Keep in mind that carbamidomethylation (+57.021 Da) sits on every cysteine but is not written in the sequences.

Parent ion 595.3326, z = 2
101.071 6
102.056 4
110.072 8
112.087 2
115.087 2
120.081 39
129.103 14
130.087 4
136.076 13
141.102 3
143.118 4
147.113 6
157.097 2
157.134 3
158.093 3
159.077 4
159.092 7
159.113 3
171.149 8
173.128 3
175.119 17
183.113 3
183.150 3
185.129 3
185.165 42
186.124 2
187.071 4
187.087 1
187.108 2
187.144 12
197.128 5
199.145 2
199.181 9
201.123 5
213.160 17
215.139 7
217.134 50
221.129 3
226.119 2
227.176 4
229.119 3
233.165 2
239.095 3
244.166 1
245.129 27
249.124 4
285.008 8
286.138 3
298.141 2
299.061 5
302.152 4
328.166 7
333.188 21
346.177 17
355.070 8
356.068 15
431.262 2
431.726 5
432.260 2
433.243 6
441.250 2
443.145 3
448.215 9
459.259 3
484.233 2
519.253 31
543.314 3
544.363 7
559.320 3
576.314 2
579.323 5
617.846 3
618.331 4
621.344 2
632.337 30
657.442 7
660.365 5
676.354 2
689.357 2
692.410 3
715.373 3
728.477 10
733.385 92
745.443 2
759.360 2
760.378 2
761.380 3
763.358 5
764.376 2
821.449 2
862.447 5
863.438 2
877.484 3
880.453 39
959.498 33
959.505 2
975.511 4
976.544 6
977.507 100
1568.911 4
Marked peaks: 175.12 y1, 333.19 y3, 448.22 y4, 519.25 y5, 632.34 y6, 733.39 y7, 880.45 y8, 977.51 y9, 213.16 b2, 158.09 y1-NH3, 715.37 y7-H2O, 862.45 y8-H2O, 431.73 y8-H2O^2+, 959.50 y9-H2O, 185.17 a2, 157.13 int(LA-CO), 159.08 int(AS), 185.13 int(LA), 187.07 int(AD), 187.14 int(TL-CO), 197.13 int(TL-H2O), 215.14 int(TL), 217.13 int(PF-CO), 221.13 int(FT-CO), 245.13 int(PF), 249.12 int(FT), 328.17 int(PFT-H2O), 346.18 int(PFT), 433.24 int(FTLA), 459.26 int(LPFT), 112.09 R-NH3 immonium, 120.08 F immonium
ID: VLPFTLADASR (prob. 0.99)
Formula: C54H88N14O16 | Monoisotopic mass: 1188.6503 Da | Bonds covered: 8 of 10 | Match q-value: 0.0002 | Measured neutral mass: 1188.651 Da

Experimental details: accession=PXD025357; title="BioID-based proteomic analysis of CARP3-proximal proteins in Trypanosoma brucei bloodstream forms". The sample is from Trypanosoma brucei. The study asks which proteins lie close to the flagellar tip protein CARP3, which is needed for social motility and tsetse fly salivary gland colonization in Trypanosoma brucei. Sample details: material: cells; time: bloodstream form. Digestion was done with trypsin. Source instrument: Q Exactive. Fragment m/z values are singly charged equivalents where a charge could be assigned, and as recorded otherwise.